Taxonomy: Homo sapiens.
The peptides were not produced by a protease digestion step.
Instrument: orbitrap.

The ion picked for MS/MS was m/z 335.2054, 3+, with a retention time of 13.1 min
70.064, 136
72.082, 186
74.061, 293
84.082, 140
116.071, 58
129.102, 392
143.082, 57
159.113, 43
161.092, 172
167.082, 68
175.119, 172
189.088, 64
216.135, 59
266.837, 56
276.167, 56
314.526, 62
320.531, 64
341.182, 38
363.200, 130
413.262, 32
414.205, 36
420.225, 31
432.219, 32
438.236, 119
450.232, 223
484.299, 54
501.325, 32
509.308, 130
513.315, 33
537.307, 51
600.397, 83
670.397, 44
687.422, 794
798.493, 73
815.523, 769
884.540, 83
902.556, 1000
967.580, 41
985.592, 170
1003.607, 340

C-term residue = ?
Residue: arginine (R).

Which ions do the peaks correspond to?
{"175.119": "y1", "501.325": "y4", "600.397": "y5", "687.422": "y6", "815.523": "y7", "902.556": "y8", "189.088": "b2", "413.262": "y3-NH3", "484.299": "y4-NH3", "670.397": "y6-NH3", "798.493": "y7-NH3", "884.540": "y8-H2O", "74.061": "a1", "161.092": "a2", "1003.607": "p", "216.135": "internal-SK", "72.082": "imm(V)", "84.082": "imm(K-NH3)"}

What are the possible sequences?
TSKSVAVRR
Probability: 0.99
Other candidates: none

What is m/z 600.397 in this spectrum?
The ion observed at m/z 600.397 is y5. It represents the last 5 residues (VAVRR), charge 1+.

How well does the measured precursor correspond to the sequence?
Calculated m/z: 335.2051; error: +0.9 ppm.